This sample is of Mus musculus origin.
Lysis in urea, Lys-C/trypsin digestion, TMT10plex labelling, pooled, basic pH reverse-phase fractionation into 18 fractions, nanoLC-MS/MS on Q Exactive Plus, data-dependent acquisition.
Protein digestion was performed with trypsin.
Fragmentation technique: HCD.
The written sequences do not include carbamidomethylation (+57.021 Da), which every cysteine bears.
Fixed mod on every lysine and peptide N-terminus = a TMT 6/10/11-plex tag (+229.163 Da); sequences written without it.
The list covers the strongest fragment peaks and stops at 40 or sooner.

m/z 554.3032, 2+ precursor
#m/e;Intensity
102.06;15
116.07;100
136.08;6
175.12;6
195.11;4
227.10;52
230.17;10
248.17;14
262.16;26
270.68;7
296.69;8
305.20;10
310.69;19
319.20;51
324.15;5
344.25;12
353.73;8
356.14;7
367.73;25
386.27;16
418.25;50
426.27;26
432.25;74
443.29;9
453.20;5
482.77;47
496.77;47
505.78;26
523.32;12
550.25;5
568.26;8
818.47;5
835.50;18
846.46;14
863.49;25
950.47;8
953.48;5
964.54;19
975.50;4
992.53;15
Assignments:
| m/z | ion |
|---|---|
| 116.07 | y1 +P |
| 568.26 | y5 |
| 386.27 | b1 +R |
| 443.29 | b2 +G |
| 319.20 | b4^2 +PP |
| 367.73 | b5^2 +P |
| 863.49 | b6 +E |
| 432.25 | b6^2 |
| 992.53 | b7 +E |
| 496.77 | b7^2 |
| 227.10 | y2-H2O |
| 356.14 | y3-H2O |
| 453.20 | y4-H2O |
| 550.25 | y5-H2O |
| 426.27 | b2-NH3 |
| 523.32 | b3-NH3 |
| 310.69 | b4-NH3^2 |
| 846.46 | b6-NH3 |
| 975.50 | b7-NH3 |
| 835.50 | a6 |
| 964.54 | a7 |
| 195.11 | internal PP |
| 324.15 | internal PPE |
| 102.06 | E immonium |
| 230.17 | intact tag |
Best candidate: RGPPPEEP
Chance of being right: 0.99
Mods: only the fixed ones
Theoretical neutral mass: 1106.5923 Da
Bonds covered: 7 of 7
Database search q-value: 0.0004
Organism: Mus musculus
Order not fixed by the main ion series: none